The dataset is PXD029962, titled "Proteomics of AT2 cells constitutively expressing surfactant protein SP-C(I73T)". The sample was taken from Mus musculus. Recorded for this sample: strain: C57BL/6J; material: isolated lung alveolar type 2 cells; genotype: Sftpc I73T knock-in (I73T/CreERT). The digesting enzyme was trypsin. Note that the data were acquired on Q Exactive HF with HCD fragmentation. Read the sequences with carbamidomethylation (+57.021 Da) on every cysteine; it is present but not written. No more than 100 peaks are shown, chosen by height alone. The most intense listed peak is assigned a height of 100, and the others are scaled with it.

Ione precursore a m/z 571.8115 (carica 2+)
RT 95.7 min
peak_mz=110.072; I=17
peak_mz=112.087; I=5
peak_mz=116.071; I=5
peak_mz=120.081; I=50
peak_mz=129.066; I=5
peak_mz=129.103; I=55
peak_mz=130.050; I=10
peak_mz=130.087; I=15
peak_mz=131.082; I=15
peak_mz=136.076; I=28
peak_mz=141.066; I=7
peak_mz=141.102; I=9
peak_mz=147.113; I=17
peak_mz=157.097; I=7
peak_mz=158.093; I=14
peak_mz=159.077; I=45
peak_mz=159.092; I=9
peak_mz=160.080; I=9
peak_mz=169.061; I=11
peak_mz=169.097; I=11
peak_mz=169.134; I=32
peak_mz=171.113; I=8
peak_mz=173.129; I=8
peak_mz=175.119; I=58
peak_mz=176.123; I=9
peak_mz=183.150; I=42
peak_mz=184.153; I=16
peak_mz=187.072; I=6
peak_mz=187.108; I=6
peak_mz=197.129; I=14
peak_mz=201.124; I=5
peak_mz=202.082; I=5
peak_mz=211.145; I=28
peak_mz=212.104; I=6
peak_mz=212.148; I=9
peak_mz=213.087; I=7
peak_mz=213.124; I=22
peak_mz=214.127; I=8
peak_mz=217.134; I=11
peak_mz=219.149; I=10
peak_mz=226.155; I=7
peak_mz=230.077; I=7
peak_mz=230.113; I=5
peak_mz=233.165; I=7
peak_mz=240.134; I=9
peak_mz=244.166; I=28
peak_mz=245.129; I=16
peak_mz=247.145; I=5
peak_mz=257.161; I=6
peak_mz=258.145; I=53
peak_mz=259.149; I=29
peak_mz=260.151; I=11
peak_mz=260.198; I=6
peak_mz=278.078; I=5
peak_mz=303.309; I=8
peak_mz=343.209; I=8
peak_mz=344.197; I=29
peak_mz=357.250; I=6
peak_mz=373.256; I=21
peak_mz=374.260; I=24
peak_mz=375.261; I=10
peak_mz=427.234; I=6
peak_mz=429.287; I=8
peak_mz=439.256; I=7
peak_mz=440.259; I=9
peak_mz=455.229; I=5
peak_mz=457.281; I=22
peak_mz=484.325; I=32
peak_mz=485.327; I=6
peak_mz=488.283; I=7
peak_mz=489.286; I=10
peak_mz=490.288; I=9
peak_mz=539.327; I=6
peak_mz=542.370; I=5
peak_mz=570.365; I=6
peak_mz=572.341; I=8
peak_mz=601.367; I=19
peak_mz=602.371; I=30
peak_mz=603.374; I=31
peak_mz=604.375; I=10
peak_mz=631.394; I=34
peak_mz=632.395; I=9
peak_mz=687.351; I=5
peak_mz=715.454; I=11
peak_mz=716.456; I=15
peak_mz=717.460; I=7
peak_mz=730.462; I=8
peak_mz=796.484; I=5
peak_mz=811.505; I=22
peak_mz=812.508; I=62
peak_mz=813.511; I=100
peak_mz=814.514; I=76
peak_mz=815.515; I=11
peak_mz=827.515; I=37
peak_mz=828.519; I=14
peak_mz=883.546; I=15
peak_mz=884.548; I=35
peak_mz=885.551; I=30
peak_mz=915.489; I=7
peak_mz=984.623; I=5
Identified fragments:
112.087: imm(R-NH3)
120.081: imm(F)
158.093: y1-NH3
159.077: a2
160.080: a2 M+1
169.061: b2-H2O
175.119: y1
176.123: y1 M+1
187.072: b2
257.161: y2-NH3
344.197: internal PVF
457.281: internal VFPL
484.325: y4
485.327: y4 M+1
631.394: y5
632.395: y5 M+1
730.462: y6
827.515: y7
828.519: y7 M+1
Best candidate: EGEPVFPLVR [90%]
Modifications: none
Error: -4.1 ppm
Cleavages seen: 6 of 9
Source protein: Oxygen-regulated protein 1 (Rp1, A0A140LHJ6)
Taxon: Mus musculus
Order taken from the database: E1-G2, P7-V9
Further peaks fit a co-eluting peptide: TGVAPIIDVVR [z=2] - b3 258.145, y3 373.256, y4 488.283, y5 601.367, y7 811.505